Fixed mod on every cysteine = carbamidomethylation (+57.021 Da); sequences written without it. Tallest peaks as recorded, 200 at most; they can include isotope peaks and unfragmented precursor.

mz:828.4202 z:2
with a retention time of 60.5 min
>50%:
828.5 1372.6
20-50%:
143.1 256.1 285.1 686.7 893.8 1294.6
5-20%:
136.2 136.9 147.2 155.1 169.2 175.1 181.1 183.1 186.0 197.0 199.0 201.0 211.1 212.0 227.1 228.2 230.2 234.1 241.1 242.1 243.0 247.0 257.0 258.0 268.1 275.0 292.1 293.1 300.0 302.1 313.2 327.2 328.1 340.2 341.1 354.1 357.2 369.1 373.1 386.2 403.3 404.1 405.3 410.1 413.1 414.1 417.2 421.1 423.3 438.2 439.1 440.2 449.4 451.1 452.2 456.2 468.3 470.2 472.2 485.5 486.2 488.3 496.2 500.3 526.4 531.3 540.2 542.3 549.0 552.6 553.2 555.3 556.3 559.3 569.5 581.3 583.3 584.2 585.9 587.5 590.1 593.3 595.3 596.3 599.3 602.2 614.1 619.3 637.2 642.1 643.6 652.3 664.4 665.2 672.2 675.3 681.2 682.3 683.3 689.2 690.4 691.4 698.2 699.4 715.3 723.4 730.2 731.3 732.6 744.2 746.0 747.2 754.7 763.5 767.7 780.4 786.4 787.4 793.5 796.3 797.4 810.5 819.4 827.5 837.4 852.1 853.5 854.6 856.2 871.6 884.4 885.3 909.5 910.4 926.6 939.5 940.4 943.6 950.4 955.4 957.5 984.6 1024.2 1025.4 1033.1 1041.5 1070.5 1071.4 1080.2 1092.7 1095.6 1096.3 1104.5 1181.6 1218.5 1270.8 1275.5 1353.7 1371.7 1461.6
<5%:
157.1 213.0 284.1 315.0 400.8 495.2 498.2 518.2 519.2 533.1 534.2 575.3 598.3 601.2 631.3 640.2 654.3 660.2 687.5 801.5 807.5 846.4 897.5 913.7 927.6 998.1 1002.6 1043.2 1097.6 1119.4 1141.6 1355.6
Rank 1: FHTEALTALLSDDSK(+8) (firm, 99%)
Chemical formula: C66[13C]6H114N16[15N]2O26 | Calculated mass: 1654.8294 Da | Precursor mass error: -2.1 ppm | Backbone bonds with an ion: 12 of 14 | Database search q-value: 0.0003 | Residues whose order the peaks leave open: F1-H2, T7-A8
Explained peaks: y1 at 155.1, y2 at 242.1, y3 at 357.2, y4 at 472.2, y5 at 559.3, y6 at 672.2, y9 at 957.5, y10 at 1070.5, y11 at 1141.6, y12 at 1270.8, y13 at 1371.7, y13++ at 686.7, b2 at 285.1, b3 at 386.2, b6 at 699.4, b8 at 871.6, b9 at 984.6, b10 at 1097.6, y3-NH3 at 340.2, y6-H2O at 654.3, y9-H2O at 939.5, b8-H2O at 853.5, prec-H2O++ at 819.4, y10 iso1 at 1071.4

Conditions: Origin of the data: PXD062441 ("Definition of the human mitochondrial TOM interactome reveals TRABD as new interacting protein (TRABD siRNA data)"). In terms of species, the sample is from Homo sapiens. Sample conditions: strain: HEK293 Flp-In T-REx; material: whole cell lysate; medium: SILAC DMEM high glucose with 10% dialyzed FBS; time: 72 h after siRNA transfection; silac mix: TRABD siRNA versus non-targeting siRNA. For digestion, trypsin was used. Instrument: Orbitrap Ascend, HCD. The fragment scans are low resolution (about ±0.5 m/z).